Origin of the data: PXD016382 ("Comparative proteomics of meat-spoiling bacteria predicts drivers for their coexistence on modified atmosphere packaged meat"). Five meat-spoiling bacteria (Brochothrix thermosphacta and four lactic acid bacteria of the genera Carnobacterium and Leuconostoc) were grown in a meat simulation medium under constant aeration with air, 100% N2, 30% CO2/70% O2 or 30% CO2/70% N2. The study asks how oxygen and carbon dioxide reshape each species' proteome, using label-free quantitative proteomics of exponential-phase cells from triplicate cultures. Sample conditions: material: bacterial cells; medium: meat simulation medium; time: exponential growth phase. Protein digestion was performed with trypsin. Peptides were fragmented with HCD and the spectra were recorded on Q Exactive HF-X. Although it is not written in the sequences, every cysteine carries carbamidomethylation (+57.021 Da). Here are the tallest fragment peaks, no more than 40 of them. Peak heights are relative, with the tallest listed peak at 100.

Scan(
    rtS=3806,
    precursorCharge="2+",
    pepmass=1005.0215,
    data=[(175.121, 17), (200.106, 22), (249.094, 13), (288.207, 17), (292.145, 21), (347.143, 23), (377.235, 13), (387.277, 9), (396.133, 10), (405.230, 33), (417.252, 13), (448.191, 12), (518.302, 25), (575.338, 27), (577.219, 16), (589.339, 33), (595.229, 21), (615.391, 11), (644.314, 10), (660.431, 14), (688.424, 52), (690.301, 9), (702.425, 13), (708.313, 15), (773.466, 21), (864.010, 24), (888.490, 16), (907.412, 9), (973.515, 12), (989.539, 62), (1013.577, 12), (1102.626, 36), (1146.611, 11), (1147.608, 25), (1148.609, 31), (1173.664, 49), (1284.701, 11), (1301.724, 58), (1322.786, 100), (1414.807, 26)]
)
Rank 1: AQM[+15.9949]TM[+15.9949]IQAITDALATELR (confidence 0.99)
Formula: C83H145N23O30S2; Share of listed intensity explained: 59%; Bonds covered: 16 of 17; Protein match: Alpha-ketoacid dehydrogenase subunit beta (pdhB, A0A1D2LSI4); Protein positions: 2-19; Protein's organism: Brochothrix thermosphacta; Observed mass: 2008.028 Da
Matched peaks:
y1: 175.121
y2: 288.207
y3: 417.252
y4: 518.302
y5: 589.339
y6: 702.425
y7: 773.466
y8: 888.490
y9: 989.539
y10: 1102.626
y11: 1173.664
y12: 1301.724
y13: 1414.807
b2: 200.106
b3: 347.143
b4: 448.191
b5: 595.229
b6: 708.313
b8: 907.412
y12-NH3: 1284.701
b5-H2O: 577.219
b6-CH4SO: 644.314
b6-H2O: 690.301
internal M[+15.9949]T: 249.094
internal M[+15.9949]TM[+15.9949]: 396.133